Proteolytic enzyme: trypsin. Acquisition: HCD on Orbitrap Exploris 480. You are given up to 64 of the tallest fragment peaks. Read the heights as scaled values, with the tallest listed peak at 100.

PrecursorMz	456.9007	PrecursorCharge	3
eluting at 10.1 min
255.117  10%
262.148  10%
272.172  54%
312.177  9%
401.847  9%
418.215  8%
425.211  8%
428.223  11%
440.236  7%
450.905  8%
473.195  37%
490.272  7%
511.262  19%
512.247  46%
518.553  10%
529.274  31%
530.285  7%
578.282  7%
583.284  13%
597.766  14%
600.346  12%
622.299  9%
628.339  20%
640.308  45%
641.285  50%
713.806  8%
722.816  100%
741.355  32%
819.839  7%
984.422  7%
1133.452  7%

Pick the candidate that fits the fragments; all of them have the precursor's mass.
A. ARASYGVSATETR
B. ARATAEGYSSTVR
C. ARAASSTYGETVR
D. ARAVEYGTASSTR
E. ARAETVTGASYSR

Chosen: E (ARAETVTGASYSR).

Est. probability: 99%
Annotated peaks:
m/z 262.148: y2 +SR
m/z 425.211: y3 +Y
m/z 512.247: y4 +S
m/z 583.284: y5 +A
m/z 640.308: y6 +G
m/z 741.355: y7 +T
m/z 428.223: b4
m/z 529.274: b5 +T
m/z 628.339: b6 +V
m/z 622.299: y6-H2O
m/z 511.262: b5-H2O
m/z 600.346: a6
m/z 450.905: p-H2O+++